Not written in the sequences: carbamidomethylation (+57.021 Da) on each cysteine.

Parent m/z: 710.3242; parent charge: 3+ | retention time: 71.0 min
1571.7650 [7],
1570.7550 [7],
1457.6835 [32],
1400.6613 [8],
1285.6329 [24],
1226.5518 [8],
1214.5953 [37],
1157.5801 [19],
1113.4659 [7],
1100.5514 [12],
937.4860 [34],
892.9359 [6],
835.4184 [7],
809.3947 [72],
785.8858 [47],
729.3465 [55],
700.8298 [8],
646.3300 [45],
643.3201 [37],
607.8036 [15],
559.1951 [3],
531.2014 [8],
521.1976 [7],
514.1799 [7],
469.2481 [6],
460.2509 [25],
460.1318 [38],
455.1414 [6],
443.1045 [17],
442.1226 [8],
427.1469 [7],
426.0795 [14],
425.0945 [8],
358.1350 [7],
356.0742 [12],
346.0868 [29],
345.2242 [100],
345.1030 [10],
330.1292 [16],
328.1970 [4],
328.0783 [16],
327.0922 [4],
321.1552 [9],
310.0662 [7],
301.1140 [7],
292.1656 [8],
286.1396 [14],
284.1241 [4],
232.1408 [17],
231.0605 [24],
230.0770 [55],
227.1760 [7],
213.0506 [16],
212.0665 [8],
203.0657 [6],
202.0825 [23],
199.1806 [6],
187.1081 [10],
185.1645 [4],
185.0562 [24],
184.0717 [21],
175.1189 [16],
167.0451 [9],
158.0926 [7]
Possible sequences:
* NDDDVLGDAGGYKYWDIGR - almost certain
Modified residues: none | Chemical formula: C93H133N25O33 | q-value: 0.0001 | Order not shown by the fragments: N1-D2
What each peak is: 175.1189 = y1, 232.1408 = y2, 345.2242 = y3, 460.2509 = y4, 646.3300 = y5, 809.3947 = y6, 937.4860 = y7, 469.2481 = y7++, 1100.5514 = y8, 1157.5801 = y9, 1214.5953 = y10, 607.8036 = y10++, 1285.6329 = y11, 643.3201 = y11++, 1400.6613 = y12, 700.8298 = y12++, 1457.6835 = y13, 729.3465 = y13++, 1570.7550 = y14, 785.8858 = y14++, 835.4184 = y15++, 892.9359 = y16++, 230.0770 = b2, 345.1030 = b3, 460.1318 = b4, 559.1951 = b5, 158.0926 = y1-NH3, 328.1970 = y3-NH3, 212.0665 = b2-H2O, 213.0506 = b2-NH3, 327.0922 = b3-H2O, 328.0783 = b3-NH3, 442.1226 = b4-H2O, 443.1045 = b4-NH3, 202.0825 = a2, 531.2014 = a5, 203.0657 = int DD-CO, 231.0605 = int DD, 286.1396 = int LGD, 292.1656 = int YK, 301.1140 = int GDAG, 330.1292 = int DDV, 346.0868 = int DDD, 1571.7650 = y14 13C

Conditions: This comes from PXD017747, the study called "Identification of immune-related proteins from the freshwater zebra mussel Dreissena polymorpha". This one is from Dreissena polymorpha. Digestion protease: trypsin. Spectra were acquired on Q Exactive HF.